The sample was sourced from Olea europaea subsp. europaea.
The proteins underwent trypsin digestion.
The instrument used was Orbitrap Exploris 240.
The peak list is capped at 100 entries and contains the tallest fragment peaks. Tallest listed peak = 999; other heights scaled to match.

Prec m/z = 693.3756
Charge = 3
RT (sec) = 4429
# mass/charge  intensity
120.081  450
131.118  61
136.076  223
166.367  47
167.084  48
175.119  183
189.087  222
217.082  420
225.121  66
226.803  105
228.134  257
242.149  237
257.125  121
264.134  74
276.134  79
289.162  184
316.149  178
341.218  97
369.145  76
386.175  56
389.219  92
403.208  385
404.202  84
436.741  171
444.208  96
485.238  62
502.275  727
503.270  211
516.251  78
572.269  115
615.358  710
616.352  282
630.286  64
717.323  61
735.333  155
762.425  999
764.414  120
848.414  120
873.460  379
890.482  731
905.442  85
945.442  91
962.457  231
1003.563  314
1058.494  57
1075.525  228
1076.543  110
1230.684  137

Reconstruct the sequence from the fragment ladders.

A neutral mass of 2077.105 Da follows from the precursor at m/z 693.3756 with charge 3+.

Beginning at water plus a proton (19.018), read the y ions from the C-terminus:
y1 175.119: +156.101 = R
y2 289.162: +114.043 = N
y3 403.208: +114.046 = N
y4 502.275: +99.067 = V
y5 615.358: +113.083 = L/I
y6 762.425: +147.067 = F
y7 890.482: +128.057 = Q
y8 1003.563: +113.081 = L/I
y(n) 1230.684: +227.121 = a gap consistent with A + R, or L/I + N, or Q + V
Intact peptide (MH+) less the final y ion: 847.43 = a gap that this step does not resolve

From a start of one proton (1.007), the b ions read from the N-terminal end:
b2 217.082: +216.075 = a gap consistent with D + T, or E + S
b3 316.149: +99.067 = V
b4 444.208: +128.059 = Q
b5 572.269: +128.061 = Q
b6 735.333: +163.064 = Y
b7 848.414: +113.081 = L/I
b8 905.442: +57.028 = G
b9 962.457: +57.015 = G
b10 1075.525: +113.068 = L/I

Result: <gap 216.075>VQQYLGGLLQFLVNNR, incomplete where a mass is shown. L stands for leucine or isoleucine, which have the same mass.

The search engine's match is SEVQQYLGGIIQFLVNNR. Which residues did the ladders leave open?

SE accounts for the 216.075 gap (calc. 216.075).
Calculated mass 2077.096 Da; observed 2077.105 Da.

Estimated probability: 0.99
Identified fragments: imm F (120.081); imm Y (136.076); y1 (175.119); a2 (189.087); b2 (217.082); int(VQ) (228.134); int(IQ) (242.149); int(QQ) (257.125); int(QF) (276.134); y2 (289.162); b3 (316.149); int(LGGI) (341.218); y3-17 (386.175); int(IQF) (389.219); y3 (403.208); b4 (444.208); y4-17 (485.238); y4 (502.275); b5 (572.269); y5 (615.358); b6-18 (717.323); b6 (735.333); y6 (762.425); b7 (848.414); y7-17 (873.460); y7 (890.482); b8 (905.442); b9-17 (945.442); b9 (962.457); y8 (1003.563); b10 (1075.525); y11 (1230.684)